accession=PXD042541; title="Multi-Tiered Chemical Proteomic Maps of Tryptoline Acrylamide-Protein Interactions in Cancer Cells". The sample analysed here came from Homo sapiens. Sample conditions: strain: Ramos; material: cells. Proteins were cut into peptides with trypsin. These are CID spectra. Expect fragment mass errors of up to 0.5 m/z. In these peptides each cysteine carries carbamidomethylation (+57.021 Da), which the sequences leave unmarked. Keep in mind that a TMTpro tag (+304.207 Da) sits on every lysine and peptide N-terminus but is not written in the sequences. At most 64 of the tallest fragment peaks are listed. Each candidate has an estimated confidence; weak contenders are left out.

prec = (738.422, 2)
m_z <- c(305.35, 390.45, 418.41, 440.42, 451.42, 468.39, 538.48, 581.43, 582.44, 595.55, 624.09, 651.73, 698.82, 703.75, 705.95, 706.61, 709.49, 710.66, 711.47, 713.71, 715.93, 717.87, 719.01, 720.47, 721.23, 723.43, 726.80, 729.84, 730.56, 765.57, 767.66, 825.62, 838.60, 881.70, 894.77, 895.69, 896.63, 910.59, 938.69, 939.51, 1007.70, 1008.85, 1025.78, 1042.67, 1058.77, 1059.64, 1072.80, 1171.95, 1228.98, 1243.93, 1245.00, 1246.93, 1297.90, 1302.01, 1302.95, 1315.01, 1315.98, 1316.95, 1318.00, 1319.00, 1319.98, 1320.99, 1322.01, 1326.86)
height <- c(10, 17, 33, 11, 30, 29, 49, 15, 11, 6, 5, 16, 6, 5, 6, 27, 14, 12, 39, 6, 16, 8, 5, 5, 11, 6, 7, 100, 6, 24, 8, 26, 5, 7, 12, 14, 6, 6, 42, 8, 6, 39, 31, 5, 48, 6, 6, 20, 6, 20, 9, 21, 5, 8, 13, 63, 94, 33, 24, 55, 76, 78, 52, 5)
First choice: IYGENGSK
Conf.: 95%
Modified residues: only the fixed ones | Monoisotopic mass: 1474.8277 Da | Matched intensity: 33% | Organism: Homo sapiens | Precursor neutral mass: 1474.829 Da
Annotated peaks: {"390.45": "a(1)", "418.41": "b(1)", "451.42": "y(1)", "538.48": "y(2)", "581.43": "b(2)", "595.55": "y(3)", "709.49": "y(4)", "729.84": "p-H2O++", "767.66": "b(4)", "838.60": "y(5)", "881.70": "b(5)", "895.69": "y(6)", "896.63": "y(6) M+1", "910.59": "a(6)", "938.69": "b(6)", "939.51": "b(6) M+1", "1007.70": "b(7)-H2O", "1025.78": "b(7)", "1058.77": "y(7)", "1059.64": "y(7) M+1"}